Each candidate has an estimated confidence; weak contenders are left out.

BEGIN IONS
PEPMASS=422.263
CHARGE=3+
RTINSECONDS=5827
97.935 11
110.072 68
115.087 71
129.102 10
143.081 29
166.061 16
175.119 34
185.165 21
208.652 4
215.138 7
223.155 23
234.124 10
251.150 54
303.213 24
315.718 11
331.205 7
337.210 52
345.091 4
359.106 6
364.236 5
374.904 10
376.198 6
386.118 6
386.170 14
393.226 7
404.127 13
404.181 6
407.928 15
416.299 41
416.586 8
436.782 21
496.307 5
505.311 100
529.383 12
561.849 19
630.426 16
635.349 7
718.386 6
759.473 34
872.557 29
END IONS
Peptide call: [+43.0058]-VIHLETLLKR
Conf.: 0.85
Alternative assignments: -
Formula: C57H101N17O15
Calculated mass: 1263.7663 Da
Share of listed intensity explained: 83%
Bonds covered: 9 of 9
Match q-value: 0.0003
Neutral mass: 1263.767 Da
Order taken from the database: none
Identified fragments: imm(H) 110.072, a_1 115.087, b_1 143.081, y_1 175.119, y_3++ 208.652, internal TL 215.138, internal IH-CO 223.155, internal IH 251.150, y_2 303.213, y_5++ 315.718, y_8+++ 337.210, internal IHL 364.236, y_9+++ 374.904, b_3 393.226, y_3 416.299, p-NH3+++ 416.586, y_7++ 436.782, y_8-H2O++ 496.307, y_8++ 505.311, y_4 529.383, y_9++ 561.849, y_5 630.426, b_5 635.349, b_6-H2O 718.386, y_6 759.473, y_7 872.557

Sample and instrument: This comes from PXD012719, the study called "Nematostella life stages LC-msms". Taxon: Nematostella vectensis. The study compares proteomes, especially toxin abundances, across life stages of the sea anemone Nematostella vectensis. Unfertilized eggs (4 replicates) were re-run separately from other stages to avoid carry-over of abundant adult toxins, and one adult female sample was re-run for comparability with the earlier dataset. The protein sample was treated with trypsin for digestion. Spectra from Q Exactive, fragmentation method HCD.